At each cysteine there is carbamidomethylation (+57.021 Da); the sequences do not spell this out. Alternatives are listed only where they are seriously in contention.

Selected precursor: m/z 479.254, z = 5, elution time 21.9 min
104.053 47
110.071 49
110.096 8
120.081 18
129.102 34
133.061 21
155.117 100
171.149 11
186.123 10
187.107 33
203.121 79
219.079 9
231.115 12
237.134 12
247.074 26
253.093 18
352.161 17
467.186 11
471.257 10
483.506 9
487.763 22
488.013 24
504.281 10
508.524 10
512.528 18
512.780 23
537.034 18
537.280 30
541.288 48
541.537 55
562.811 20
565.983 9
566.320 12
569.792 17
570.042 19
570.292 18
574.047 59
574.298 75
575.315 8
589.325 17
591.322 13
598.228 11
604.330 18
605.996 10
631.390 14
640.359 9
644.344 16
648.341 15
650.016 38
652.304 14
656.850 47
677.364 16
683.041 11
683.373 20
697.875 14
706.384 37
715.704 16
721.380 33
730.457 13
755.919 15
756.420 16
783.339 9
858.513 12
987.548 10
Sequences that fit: {"VMDVHDGKVVSTHEQVLRTKN": "99%"}
Modified residues: none
Elemental formula: C101H170N32O33S
Intensity explained: 41%
Cleavages seen: 14 of 20
Neutral mass: 2391.234 Da
Stretches of unproven order: V1-M2, G7-K8, S11-T12, L17-K20
Identified fragments: a2 (203.121), imm. H (110.071), y11 2+ (656.850), imm. M (104.053), y17 3+ (650.016), y12 2+ (706.384), y19 3+ (721.380), y1 (133.061), y18 3+ isotope (683.373), y9 2+ (562.811), y16 3+ (604.330), internal-DVH (352.161), y13 2+ isotope (756.420), y11-NH3 2+ (648.341), y13 2+ (755.919), y12-NH3 2+ (697.875), y5 (631.390), y6 (730.457), y7 (858.513), b2 (231.115), y15 3+ isotope (566.320), internal-DVHD (467.186), y18 3+ (683.041), y8 (987.548), y12 3+ (471.257), y13 3+ (504.281), y15 3+ (565.983)

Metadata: In terms of species, the sample is from Homo sapiens. Fragmented by HCD.